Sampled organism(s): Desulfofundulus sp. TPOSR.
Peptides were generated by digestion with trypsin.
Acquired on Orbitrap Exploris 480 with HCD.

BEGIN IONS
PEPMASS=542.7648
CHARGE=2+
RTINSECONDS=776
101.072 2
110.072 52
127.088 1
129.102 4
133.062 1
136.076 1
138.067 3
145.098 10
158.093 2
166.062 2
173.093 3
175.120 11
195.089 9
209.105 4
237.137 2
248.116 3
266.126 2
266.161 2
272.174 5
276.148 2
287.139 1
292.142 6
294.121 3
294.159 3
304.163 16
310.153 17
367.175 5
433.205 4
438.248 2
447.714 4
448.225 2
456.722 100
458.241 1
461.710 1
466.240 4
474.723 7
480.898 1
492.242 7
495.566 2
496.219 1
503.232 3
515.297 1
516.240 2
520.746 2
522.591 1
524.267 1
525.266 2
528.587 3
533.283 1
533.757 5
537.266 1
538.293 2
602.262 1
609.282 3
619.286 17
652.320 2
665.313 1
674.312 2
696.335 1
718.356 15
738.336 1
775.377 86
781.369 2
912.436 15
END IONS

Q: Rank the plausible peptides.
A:
  TAHGVWEER (99%)

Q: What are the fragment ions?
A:
110.072 → Imm-H
145.098 → a2
158.093 → y1-NH3
173.093 → b2
175.120 → y1
195.089 → int(HG)
209.105 → int(AH)
266.126 → int(AHG)
287.139 → y2-NH3
292.142 → b3-H2O
294.159 → int(HGV)
304.163 → y2
310.153 → b3
367.175 → b4
433.205 → y3
438.248 → a5
447.714 → y7-H2O++
456.722 → y7++
466.240 → b5
492.242 → y8++
533.757 → p-H2O++
602.262 → y4-NH3
619.286 → y4
652.320 → b6
718.356 → y5
775.377 → y6
781.369 → b7
912.436 → y7

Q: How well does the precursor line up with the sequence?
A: The calculated m/z comes out at 542.7622, for an error of +4.9 ppm.

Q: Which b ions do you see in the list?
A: b2, b3, b4, b5, b6 and b7.

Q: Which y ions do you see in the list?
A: y1, y2, y3, y4, y5, y6, y7 and y8.

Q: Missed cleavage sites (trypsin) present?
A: Missed sites: 0.